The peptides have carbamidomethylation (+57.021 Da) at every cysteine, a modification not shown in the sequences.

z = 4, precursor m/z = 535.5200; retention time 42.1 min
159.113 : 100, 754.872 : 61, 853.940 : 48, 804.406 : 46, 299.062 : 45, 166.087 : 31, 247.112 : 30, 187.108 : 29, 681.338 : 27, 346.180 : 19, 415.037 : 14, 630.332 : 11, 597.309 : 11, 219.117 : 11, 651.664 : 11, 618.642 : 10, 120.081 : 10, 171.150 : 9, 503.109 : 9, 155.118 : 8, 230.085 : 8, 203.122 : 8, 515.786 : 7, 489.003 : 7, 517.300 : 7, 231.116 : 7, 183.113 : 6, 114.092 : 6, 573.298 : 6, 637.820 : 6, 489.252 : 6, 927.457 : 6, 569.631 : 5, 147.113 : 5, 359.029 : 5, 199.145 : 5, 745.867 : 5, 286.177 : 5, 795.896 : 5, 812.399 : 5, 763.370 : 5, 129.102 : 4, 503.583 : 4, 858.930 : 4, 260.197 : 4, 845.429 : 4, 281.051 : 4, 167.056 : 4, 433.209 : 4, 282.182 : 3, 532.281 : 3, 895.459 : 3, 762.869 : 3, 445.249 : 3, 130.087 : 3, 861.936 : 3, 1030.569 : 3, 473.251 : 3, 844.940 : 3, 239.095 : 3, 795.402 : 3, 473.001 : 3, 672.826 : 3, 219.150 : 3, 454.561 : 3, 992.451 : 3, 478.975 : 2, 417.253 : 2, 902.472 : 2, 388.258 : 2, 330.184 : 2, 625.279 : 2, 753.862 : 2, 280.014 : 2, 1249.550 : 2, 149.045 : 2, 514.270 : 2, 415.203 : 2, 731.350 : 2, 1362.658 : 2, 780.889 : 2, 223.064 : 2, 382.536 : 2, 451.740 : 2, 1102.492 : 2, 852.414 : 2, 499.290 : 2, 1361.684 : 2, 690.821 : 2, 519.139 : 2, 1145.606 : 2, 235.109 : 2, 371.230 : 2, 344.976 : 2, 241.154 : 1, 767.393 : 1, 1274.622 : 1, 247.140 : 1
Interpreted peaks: 147.11 is y1 | 260.20 is y2 | 388.26 is y3 | 517.30 is y4 | 902.47 is y7 | 451.74 is y7(2+) | 1030.57 is y8 | 515.79 is y8(2+) | 573.30 is y9(2+) | 382.54 is y9(3+) | 637.82 is y10(2+) | 681.34 is y11(2+) | 454.56 is y11(3+) | 754.87 is y12(2+) | 503.58 is y12(3+) | 804.41 is y13(2+) | 853.94 is y14(2+) | 569.63 is y14(3+) | 927.46 is y15(2+) | 618.64 is y15(3+) | 651.66 is y16(3+) | 489.00 is y16(4+) | 187.11 is b2 | 286.18 is b3 | 433.21 is b4 | 532.28 is b5 | 129.10 is y1-H2O | 130.09 is y1-NH3 | 371.23 is y3-NH3 | 499.29 is y4-H2O | 672.83 is y11-NH3(2+) | 795.40 is y13-H2O(2+) | 795.90 is y13-NH3(2+) | 844.94 is y14-H2O(2+) | 845.43 is y14-NH3(2+) | 895.46 is y15-CH4SO(2+) | 415.20 is b4-H2O | 514.27 is b5-H2O | 745.87 is b13-NH3(2+) | 159.11 is a2 | 171.15 is int. VV-CO | 199.15 is int. VV | 219.12 is int. VM(ox)-CO | 235.11 is int. FS | 247.11 is int. VM(ox) | 346.18 is int. VVM(ox) | 445.25 is int. VVM(ox)V | 120.08 is Imm-F | 489.25 is y16(4+)+i
Proposed sequence: SVVM(ox)VVFSEDKNRDEQLK (90%)
Calculated monoisotopic mass: 2138.0678 Da
Precursor error: -7.9 ppm
Intensity explained: 68%
Backbone bonds with an ion: 14 of 17
Protein: Grainyhead-like protein 2 homolog (GRHL2, Q6ISB3)
Species: Homo sapiens
Neutral mass: 2138.051 Da
Order not fixed by the main ion series: S1-V2, N12-D14

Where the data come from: Sample origin: Homo sapiens. Proteolysis was carried out with trypsin. Fragmented by HCD.